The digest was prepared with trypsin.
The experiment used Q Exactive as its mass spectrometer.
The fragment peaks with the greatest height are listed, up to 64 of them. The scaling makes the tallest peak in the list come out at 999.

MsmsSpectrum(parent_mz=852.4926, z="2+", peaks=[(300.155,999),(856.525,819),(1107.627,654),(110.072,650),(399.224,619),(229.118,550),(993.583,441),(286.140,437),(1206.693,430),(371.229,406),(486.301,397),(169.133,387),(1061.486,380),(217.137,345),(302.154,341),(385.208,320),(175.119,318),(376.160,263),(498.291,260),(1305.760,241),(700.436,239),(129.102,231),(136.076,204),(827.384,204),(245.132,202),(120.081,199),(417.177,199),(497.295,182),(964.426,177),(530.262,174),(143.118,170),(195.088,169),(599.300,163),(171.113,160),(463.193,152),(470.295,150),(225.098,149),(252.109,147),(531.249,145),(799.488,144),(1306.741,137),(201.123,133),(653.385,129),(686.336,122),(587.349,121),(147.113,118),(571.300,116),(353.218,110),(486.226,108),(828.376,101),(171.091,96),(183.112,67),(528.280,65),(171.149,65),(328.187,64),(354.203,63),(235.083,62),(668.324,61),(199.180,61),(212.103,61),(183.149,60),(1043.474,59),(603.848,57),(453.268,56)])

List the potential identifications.
LDAVVVNHGVLTPITR - 0.99

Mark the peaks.
y1+ = 175.119 | y4+ = 486.301 | y5+ = 587.349 | y6+ = 700.436 | y8+ = 856.525 | y9+ = 993.583 | y9++ = 497.295 | y10+ = 1107.627 | y11+ = 1206.693 | y11++ = 603.848 | y12+ = 1305.760 | y12++ = 653.385 | b2+ = 229.118 | b3+ = 300.155 | b4+ = 399.224 | b5+ = 498.291 | a2+ = 201.123 | a4+ = 371.229 | a5+ = 470.295 | AV-CO internal = 143.118 | AV internal = 171.113 | HG internal = 195.088 | NH internal = 252.109 | DAV internal = 286.140 | DAVV internal = 385.208 | imm H = 110.072